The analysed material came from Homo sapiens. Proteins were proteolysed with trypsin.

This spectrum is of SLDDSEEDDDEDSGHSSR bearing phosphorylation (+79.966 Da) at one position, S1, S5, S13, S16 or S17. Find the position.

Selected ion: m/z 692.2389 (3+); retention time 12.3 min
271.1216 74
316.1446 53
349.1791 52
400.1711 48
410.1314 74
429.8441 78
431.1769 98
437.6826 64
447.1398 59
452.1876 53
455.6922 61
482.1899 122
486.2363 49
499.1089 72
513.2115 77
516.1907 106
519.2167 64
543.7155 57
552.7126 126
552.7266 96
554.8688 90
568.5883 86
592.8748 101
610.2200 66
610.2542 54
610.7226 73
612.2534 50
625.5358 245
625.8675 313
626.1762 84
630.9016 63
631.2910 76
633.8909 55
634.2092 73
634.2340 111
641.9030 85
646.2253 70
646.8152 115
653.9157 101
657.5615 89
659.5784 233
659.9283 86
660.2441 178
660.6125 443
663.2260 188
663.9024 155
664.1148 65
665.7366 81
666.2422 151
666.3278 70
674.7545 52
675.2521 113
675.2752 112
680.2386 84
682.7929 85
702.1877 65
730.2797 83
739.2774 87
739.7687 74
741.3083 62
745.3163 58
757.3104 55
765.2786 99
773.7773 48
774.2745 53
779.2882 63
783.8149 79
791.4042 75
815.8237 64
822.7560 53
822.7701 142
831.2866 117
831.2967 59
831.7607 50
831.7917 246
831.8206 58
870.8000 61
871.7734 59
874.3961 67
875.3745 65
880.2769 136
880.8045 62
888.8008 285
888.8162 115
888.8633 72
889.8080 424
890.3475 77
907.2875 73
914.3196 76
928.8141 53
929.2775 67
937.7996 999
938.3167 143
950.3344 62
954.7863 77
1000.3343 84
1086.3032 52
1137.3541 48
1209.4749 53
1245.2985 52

S5 carries the modification: SLDDS[Phospho]EEDDDEDSGHSSR. y14^2 at 822.7701, y15^2 at 880.2769 and y16^2 at 937.7996 will fit S5 but will not fit S1. Placement on S5 fits y10^2 at 552.7126, y11^2 at 610.2200 and y13^2 at 739.2774; placement on S13 does not. S5 accounts for y10^2 at 552.7126, y11^2 at 610.2200 and y13^2 at 739.2774, which S16 cannot do.

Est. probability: 98%
Explained peaks: y3 349.1791, y4 486.2363, y7 745.3163, y8^2 437.6826, y10^2 552.7126, y11^2 610.2200, y12^2 674.7545, y13^2 739.2774, y14^2 822.7701, y15^2 880.2769, y16^2 937.7996, y17^3 663.2260, b3 316.1446, b4 431.1769, b9 1086.3032, b16^2 907.2875, y10-H2O^2 543.7155, y12-H2O^2 665.7366, y12-NH3^2 666.2422, y14-H3PO4^2 773.7773, y15-H3PO4^2 831.2967, y15-NH3^2 871.7734, y16-H3PO4^2 888.8008, y16-NH3^2 929.2775, p-H3PO4^3 659.5784, y11^2 isotope 610.7226, y14-H3PO4^2 isotope 774.2745